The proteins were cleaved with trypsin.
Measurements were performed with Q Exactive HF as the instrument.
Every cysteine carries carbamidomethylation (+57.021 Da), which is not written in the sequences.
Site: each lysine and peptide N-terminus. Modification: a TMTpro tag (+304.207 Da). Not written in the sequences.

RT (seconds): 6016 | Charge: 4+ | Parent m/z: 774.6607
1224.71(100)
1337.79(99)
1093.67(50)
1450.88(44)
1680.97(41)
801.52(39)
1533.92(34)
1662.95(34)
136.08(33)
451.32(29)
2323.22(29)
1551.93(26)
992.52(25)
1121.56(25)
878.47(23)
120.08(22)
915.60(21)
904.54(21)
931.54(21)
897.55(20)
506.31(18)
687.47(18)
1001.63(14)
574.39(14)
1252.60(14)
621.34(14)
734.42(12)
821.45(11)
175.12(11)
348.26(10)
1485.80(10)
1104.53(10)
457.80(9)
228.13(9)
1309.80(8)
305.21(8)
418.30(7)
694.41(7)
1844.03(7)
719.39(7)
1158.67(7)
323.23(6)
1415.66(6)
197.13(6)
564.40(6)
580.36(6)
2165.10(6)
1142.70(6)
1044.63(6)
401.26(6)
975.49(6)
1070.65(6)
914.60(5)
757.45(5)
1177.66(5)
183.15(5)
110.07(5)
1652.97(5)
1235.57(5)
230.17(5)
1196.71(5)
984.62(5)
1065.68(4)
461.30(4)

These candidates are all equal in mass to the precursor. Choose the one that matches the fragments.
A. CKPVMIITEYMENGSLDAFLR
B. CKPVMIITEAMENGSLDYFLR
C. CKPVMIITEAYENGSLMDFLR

The answer is A, CKPVMIITEYMENGSLDAFLR.

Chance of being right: 99%
Fragment annotation: 175.12 -> y1 +R | 506.31 -> y4 +AFL | 621.34 -> y5 +D | 734.42 -> y6 +L | 821.45 -> y7 +S | 878.47 -> y8 +G | 992.52 -> y9 +N | 1121.56 -> y10 +E | 1252.60 -> y11 +M | 1415.66 -> y12 +Y | 897.55 -> b2 +CK | 1093.67 -> b4 +PV | 1224.71 -> b5 +M | 1337.79 -> b6 +I | 1450.88 -> b7 +I | 1551.93 -> b8 +T | 1680.97 -> b9 +E | 1844.03 -> b10 +Y | 975.49 -> y9-NH3 | 1104.53 -> y10-NH3 | 1235.57 -> y11-NH3 | 1533.92 -> b8-H2O | 1662.95 -> b9-H2O | 1065.68 -> a4 | 1196.71 -> a5 | 1309.80 -> a6 | 1652.97 -> a9 | 197.13 -> int(PV) | 120.08 -> imm F | 136.08 -> imm Y | 305.21 -> intact tag